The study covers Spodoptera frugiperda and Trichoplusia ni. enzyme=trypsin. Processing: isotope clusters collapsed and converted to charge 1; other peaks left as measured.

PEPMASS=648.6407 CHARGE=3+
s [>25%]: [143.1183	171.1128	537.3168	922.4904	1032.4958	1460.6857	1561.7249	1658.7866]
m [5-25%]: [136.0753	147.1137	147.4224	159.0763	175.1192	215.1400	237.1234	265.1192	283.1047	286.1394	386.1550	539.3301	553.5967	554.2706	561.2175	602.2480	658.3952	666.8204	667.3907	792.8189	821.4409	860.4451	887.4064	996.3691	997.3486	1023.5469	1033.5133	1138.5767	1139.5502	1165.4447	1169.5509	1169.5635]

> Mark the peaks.
136.0753: immonium Y, 143.1183: a2, 159.0763: int(TG), 171.1128: b2, 175.1192: y1, 286.1394: b3, 553.5967: y15(3+), 658.3952: y5, 666.8204: y11(2+), 860.4451: y7, 887.4064: y16(2+), 1032.4958: y9, 1169.5509: y10, 1460.6857: y13, 1561.7249: y14, 1658.7866: y15

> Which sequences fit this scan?
GIDPTGAYHGDSDLQLER 0.99